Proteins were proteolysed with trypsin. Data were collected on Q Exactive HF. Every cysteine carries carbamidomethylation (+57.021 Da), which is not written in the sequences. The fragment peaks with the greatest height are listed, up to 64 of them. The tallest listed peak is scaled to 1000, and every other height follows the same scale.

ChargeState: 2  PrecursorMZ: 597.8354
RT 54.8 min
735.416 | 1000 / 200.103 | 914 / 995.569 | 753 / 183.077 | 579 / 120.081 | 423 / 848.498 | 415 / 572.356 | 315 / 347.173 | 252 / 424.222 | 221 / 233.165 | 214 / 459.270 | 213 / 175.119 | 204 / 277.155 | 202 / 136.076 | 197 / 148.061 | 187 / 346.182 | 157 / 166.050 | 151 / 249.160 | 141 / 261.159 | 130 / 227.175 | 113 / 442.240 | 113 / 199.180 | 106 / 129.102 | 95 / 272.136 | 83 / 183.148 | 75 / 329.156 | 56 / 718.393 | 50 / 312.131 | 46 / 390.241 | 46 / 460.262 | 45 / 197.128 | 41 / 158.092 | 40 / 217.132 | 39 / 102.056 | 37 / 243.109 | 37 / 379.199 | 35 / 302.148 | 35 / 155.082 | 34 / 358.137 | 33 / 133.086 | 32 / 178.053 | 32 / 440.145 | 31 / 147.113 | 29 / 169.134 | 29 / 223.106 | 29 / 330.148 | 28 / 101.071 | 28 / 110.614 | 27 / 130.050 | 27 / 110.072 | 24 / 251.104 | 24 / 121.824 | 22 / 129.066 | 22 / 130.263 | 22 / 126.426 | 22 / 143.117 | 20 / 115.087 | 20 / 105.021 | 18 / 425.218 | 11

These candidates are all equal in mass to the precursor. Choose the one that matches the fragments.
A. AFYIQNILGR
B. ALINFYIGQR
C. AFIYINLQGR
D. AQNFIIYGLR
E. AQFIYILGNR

Selected: E, AQFIYILGNR. b and y ions matched: 2 for A, 1 for B, 1 for C, 3 for D and 10 for E.

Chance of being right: 99%
Explained peaks:
y1 175.119
y3 346.182
y4 459.270
y5 572.356
y6 735.416
y7 848.498
y8 995.569
b2 200.103
b3 347.173
b4 460.262
y1-NH3 158.092
y2-NH3 272.136
b2-NH3 183.077
b3-H2O 329.156
b3-NH3 330.148
b4-H2O 442.240
b6-H2O 718.393
int IL-CO 199.180
int IL 227.175
int FI-CO 233.165
int IY-CO 249.160
int FI 261.159
int IY 277.155
int IYI 390.241
int FIY 424.222
Imm-Q 101.071
Imm-F 120.081
Imm-Y 136.076